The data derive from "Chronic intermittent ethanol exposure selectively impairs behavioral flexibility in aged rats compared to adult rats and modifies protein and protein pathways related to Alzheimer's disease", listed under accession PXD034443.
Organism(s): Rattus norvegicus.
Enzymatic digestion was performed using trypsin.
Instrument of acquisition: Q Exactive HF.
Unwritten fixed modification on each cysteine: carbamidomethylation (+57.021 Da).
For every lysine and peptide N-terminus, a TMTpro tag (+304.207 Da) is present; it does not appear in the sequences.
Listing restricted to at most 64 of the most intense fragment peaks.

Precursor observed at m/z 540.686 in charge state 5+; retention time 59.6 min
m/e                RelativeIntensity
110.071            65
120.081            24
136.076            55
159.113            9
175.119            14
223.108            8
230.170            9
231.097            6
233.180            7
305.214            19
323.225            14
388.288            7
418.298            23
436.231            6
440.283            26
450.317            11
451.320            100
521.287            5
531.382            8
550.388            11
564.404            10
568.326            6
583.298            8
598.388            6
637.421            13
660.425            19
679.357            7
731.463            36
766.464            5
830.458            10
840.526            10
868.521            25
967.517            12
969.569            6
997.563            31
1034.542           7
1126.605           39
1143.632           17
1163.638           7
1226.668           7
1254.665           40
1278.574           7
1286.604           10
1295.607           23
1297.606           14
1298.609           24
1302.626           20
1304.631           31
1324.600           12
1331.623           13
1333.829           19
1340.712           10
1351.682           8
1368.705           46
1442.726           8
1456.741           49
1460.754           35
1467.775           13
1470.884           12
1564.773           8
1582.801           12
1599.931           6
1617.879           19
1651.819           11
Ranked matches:
1. LLEAHEEQNVDSYTESVK 99%
Mods: only the fixed ones
Chemical formula: C105[13C]14H189N25[15N]4O41
Backbone bonds with an ion: 15 of 17
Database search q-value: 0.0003
Order not fixed by the main ion series: S12-T14
Marked peaks:
- y1, 451.320
- y2, 550.388
- y3, 637.421
- y4, 766.464
- b1, 418.298
- b2, 531.382
- b3, 660.425
- b4, 731.463
- b5, 868.521
- b6, 997.563
- b7, 1126.605
- b8, 1254.665
- b9, 1368.705
- b10, 1467.775
- b11, 1582.801
- b9-NH3, 1351.682
- b12-H2O, 1651.819
- a5, 840.526
- a6, 969.569
- a8, 1226.668
- a9, 1340.712
- int. TE, 231.097
- imm. H, 110.071
- imm. Y, 136.076
- whole tag, 305.214